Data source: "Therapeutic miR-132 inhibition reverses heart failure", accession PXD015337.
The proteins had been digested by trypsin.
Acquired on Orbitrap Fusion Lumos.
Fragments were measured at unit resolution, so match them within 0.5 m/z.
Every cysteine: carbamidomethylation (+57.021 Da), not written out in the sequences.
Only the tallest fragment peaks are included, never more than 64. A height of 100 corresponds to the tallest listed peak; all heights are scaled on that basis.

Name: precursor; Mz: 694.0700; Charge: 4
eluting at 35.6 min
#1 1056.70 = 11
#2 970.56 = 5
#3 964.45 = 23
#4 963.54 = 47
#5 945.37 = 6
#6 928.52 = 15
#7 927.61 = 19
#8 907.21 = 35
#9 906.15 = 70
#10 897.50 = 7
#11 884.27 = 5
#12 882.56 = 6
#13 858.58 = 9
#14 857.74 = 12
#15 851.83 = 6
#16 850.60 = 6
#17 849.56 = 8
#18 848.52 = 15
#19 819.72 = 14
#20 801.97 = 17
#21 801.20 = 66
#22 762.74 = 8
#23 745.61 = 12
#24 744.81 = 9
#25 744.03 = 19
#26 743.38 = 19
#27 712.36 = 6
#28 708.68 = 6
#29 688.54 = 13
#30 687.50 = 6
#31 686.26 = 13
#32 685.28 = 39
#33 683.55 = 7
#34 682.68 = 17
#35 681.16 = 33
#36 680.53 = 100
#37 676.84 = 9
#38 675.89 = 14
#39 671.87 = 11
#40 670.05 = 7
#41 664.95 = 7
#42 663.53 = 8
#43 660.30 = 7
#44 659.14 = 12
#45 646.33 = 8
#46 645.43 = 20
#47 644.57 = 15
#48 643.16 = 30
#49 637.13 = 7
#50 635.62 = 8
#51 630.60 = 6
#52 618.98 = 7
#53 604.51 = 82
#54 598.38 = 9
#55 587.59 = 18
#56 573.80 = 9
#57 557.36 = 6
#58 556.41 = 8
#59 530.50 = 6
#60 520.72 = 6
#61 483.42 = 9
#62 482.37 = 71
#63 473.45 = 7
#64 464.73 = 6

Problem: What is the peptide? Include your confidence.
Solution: RKFDDGEDPLDAETQQGGGSNPFHR, confident

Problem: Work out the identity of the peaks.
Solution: b8++ 482.37, y4 556.41, b10++ 587.59, y17+++ 604.51, b12++ 680.53, y14++ or y21+++ 743.38, y15++ 801.20, b7 848.52, b7 isotope 849.56, y16++ 857.74, y17++ 906.15, b8 or y18++ 963.54, y10 or y20++ 1056.70

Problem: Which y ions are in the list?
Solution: y4, y15, y16 and y17.